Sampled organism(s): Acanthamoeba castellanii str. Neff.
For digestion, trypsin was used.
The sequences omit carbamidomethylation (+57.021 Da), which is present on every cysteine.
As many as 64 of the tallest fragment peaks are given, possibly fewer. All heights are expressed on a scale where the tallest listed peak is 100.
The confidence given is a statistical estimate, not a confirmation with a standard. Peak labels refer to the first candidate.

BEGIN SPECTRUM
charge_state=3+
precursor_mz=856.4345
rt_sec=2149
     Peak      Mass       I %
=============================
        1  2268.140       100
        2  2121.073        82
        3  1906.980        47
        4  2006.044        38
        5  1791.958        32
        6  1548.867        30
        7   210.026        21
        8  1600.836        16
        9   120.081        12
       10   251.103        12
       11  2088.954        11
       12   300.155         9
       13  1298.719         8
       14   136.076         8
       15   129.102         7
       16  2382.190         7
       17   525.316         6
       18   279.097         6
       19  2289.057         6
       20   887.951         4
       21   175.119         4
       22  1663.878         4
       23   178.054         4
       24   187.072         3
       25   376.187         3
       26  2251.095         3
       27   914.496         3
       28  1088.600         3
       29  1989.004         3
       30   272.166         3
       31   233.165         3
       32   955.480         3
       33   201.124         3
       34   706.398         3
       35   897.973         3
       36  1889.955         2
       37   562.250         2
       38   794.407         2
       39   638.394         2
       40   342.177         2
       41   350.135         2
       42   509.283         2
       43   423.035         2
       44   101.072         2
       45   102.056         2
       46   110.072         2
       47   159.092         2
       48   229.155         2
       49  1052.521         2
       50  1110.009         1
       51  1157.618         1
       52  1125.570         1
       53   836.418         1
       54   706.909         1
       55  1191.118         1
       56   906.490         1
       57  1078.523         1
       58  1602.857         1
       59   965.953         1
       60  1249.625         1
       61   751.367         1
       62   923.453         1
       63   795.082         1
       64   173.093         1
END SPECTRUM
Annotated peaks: 175.119 y1 +R, 525.316 y5, 638.394 y6 +L, 1298.719 y11, 706.398 y12^2 +L, 1548.867 y13 +H, 1663.878 y14 +D, 1791.958 y15 +Q, 1906.980 y16 +D, 2006.044 y17 +V, 2121.073 y18 +D, 2268.140 y19 +F, 1191.118 y20^2 +I, 187.072 b2 +AD, 300.155 b3 +I, 562.250 b5 +FD, 1889.955 y16-NH3, 1989.004 y17-NH3, 1052.521 y18-NH3^2, 2251.095 y19-NH3, 1125.570 y19-H2O^2, 376.187 int(DIF), 101.072 immonium Q, 102.056 immonium E, 110.072 immonium H, 120.081 immonium F
Interpretation: ADIFDVDQDHLRVEFELPGVPR
Certainty: 99%
Modified residues: none
Elemental formula: C115H175N31O36
Backbone bonds with an ion: 13 of 21
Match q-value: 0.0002
Protein match: Hsp20/alpha crystallin superfamily protein (ACA1_209250, L8GZP5)
Residues: 273-294
Protein's organism: Acanthamoeba castellanii
Order not shown by the fragments: A1-D2, R12-E16, P18-P21